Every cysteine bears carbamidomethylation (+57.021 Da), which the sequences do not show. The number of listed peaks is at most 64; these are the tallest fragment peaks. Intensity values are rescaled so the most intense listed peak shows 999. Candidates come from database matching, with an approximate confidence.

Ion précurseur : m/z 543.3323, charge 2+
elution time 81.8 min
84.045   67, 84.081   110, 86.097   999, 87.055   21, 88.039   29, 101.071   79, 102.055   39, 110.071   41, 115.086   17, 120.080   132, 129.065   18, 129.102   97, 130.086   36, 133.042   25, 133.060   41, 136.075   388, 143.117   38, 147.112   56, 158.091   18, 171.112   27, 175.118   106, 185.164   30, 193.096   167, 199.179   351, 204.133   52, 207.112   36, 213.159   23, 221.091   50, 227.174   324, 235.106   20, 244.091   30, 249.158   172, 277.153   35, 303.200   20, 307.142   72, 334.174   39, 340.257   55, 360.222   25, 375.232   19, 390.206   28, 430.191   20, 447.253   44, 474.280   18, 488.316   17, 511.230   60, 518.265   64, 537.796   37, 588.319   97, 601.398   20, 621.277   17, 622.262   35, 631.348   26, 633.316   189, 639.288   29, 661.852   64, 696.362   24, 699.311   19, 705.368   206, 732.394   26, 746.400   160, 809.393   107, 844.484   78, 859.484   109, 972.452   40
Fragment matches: imm(L/I) = 86.097 | a2 = 199.179 | b2 = 227.174 | y7 = 633.316 | y8 = 746.400 | imm(K-17) = 84.081 | y9 = 859.484 | y1-18 = 129.102 | imm(E-18) = 84.045 | y1 = 147.112 | b3 = 340.257 | y2 = 204.133 | y5 = 447.253 | imm(E) = 102.055 | IG-28 internal = 143.117 | y1-17 = 130.086 | IG internal = 171.112 | y4 = 360.222 | y3 = 303.200
Top hit: LLIIGESGVGK
Probability: 70%
Other contenders: ILIIGESGVGK (30%)
Mass alone cannot separate the I and L versions.
Observed mass: 1084.650 Da
Looks chimeric with: IYGIQGFCK (2+, m/z 543.28): b2 = 277.153 | y2 = 307.142 | b3 = 334.174 | y4 = 511.230 | y5 = 639.288 | y7 = 809.393 | y8 = 972.452

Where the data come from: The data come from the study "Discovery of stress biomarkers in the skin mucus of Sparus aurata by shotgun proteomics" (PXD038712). The sample was obtained from Sparus aurata. Sample details: material: skin mucus; treatment: repeated net-handling. Protease used: trypsin. The experiment used Q Exactive as its mass spectrometer.